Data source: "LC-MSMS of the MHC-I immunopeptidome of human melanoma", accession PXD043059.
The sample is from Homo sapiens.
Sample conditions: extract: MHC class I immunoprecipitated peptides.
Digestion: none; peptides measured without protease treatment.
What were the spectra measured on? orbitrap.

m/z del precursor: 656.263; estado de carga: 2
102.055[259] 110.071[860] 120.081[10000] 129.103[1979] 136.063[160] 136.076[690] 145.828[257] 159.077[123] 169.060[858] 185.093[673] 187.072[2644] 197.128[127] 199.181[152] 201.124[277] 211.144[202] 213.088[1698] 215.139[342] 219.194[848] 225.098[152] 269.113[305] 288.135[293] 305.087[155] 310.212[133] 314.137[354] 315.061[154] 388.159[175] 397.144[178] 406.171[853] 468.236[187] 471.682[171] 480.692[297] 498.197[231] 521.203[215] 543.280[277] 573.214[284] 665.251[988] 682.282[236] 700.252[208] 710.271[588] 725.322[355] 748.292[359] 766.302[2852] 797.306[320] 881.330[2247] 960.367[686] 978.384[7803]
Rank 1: EGFPDTGSDHSY (secure)
PTMs: none
Share of listed intensity explained: 82%
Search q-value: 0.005
Protein match: THAP domain-containing protein 11 (THAP11, Q96EK4)
Residues: 235-246
Protein's organism: Homo sapiens
Observed mass: 1310.511 Da
Labelled peaks: 269.113 y2; 406.171 y3; 521.203 y4; 665.251 y6; 766.302 y7; 881.330 y8; 978.384 y9; 187.072 b2; 388.159 y3-H2O; 748.292 y7-H2O; 960.367 y9-H2O; 480.692 y9-H2O^2; 169.060 b2-H2O; 102.055 a1; 159.077 a2; 185.093 internal-PD-CO; 213.088 internal-PD; 225.098 internal-HS; 314.137 internal-PDT; 573.214 internal-PDTGSD; 110.071 imm(H); 120.081 imm(F); 136.076 imm(Y)